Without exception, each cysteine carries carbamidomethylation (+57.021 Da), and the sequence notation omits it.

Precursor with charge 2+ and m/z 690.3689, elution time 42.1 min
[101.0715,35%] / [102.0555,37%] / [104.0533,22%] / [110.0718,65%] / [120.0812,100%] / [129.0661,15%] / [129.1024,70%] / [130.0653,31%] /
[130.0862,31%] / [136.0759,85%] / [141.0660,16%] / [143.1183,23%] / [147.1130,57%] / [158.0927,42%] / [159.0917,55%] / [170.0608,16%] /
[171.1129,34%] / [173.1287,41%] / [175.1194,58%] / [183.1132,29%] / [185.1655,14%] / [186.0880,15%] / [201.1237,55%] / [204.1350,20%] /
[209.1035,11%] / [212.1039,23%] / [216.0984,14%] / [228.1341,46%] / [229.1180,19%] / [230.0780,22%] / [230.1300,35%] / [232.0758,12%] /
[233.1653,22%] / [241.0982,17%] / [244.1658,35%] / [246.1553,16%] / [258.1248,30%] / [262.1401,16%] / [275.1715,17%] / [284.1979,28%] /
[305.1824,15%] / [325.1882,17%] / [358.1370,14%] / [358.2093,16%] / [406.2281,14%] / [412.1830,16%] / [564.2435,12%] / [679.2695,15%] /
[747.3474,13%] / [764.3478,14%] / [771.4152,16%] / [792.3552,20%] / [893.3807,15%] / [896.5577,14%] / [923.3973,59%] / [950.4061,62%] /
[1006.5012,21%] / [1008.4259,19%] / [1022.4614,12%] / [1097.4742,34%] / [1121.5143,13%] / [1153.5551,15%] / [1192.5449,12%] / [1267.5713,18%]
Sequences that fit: {"[-17.0265]-QGAEDPNLVVVAGK": "90%"}
Mods: cyclisation to pyroglutamate on the N-terminus
Chemical formula: C60H98N16O21
Share of listed intensity explained: 18%
Backbone bonds with an ion: 4 of 13
Measured neutral mass: 1378.723 Da
Order not fixed by the main ion series: Q1-D5, P6-V11
Assignments:
[101.0715,35%] <imm(Q)> / [102.0555,37%] <imm(E)> / [104.0533,22%] <none> / [110.0718,65%] <none> / [120.0812,100%] <none> / [129.0661,15%] <none> / [129.1024,70%] <y1-H2O+> / [130.0653,31%] <none> /
[130.0862,31%] <y1-NH3+> / [136.0759,85%] <none> / [141.0660,16%] <a2+> / [143.1183,23%] <none> / [147.1130,57%] <y1+> / [158.0927,42%] <none> / [159.0917,55%] <none> / [170.0608,16%] <none> /
[171.1129,34%] <none> / [173.1287,41%] <none> / [175.1194,58%] <none> / [183.1132,29%] <none> / [185.1655,14%] <none> / [186.0880,15%] <none> / [201.1237,55%] <none> / [204.1350,20%] <y2+> /
[209.1035,11%] <none> / [212.1039,23%] <a3+> / [216.0984,14%] <none> / [228.1341,46%] <none> / [229.1180,19%] <none> / [230.0780,22%] <none> / [230.1300,35%] <none> / [232.0758,12%] <none> /
[233.1653,22%] <none> / [241.0982,17%] <none> / [244.1658,35%] <none> / [246.1553,16%] <none> / [258.1248,30%] <none> / [262.1401,16%] <none> / [275.1715,17%] <y3+> / [284.1979,28%] <none> /
[305.1824,15%] <none> / [325.1882,17%] <none> / [358.1370,14%] <none> / [358.2093,16%] <none> / [406.2281,14%] <none> / [412.1830,16%] <none> / [564.2435,12%] <none> / [679.2695,15%] <none> /
[747.3474,13%] <none> / [764.3478,14%] <none> / [771.4152,16%] <none> / [792.3552,20%] <none> / [893.3807,15%] <none> / [896.5577,14%] <y9+> / [923.3973,59%] <none> / [950.4061,62%] <none> /
[1006.5012,21%] <none> / [1008.4259,19%] <none> / [1022.4614,12%] <none> / [1097.4742,34%] <none> / [1121.5143,13%] <none> / [1153.5551,15%] <none> / [1192.5449,12%] <none> / [1267.5713,18%] <none>
Likely co-fragmented peptide: GANDVMLDEMER/2 at m/z 690.30, with 129.0661 b2+, 175.1194 y1+, 358.1370 b4+, 564.2435 y4+, 679.2695 y5+, 792.3552 y6+, 923.3973 y7+, 1022.4614 y8+

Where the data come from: Peptides were produced with trypsin as the protease. Fragmentation type: HCD.